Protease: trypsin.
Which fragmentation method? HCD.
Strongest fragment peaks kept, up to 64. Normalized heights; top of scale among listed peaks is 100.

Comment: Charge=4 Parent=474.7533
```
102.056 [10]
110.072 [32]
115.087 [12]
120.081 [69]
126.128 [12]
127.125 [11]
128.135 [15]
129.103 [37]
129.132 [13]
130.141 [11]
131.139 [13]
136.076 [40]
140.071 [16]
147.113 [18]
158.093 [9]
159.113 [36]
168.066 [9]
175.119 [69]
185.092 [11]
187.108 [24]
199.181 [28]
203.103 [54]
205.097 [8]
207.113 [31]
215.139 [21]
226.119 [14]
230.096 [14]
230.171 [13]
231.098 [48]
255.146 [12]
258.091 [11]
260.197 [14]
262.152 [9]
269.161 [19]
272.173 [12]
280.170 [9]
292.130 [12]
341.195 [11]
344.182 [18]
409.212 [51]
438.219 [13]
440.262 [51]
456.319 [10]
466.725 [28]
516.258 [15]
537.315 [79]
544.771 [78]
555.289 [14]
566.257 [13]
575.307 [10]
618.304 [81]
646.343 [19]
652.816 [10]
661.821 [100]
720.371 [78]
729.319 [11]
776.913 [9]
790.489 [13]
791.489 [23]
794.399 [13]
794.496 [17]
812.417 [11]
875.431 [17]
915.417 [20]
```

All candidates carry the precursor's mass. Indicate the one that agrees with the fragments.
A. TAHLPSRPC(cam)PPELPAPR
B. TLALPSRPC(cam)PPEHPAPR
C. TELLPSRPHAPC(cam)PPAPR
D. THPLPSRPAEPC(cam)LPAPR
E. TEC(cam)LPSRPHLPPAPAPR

Selected: C, TELLPSRPHAPC(cam)PPAPR. Counting the matched b and y ions gives 5 for A, 4 for B, 10 for C, 3 for D and 4 for E.

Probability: 0.99
Peak identities: immonium E = 102.056; immonium H = 110.072; y1-NH3 = 158.093; y1 = 175.119; a2 = 203.103; b2 = 231.098; y2-NH3 = 255.146; y5++ = 269.161; y2 = 272.173; int(PSR) = 341.195; b3 = 344.182; y4 = 440.262; y5 = 537.315; int(PSRPH) = 575.307; int(PSRPHA) = 646.343; y13++ = 720.371; y14++ = 776.913; y7 = 794.399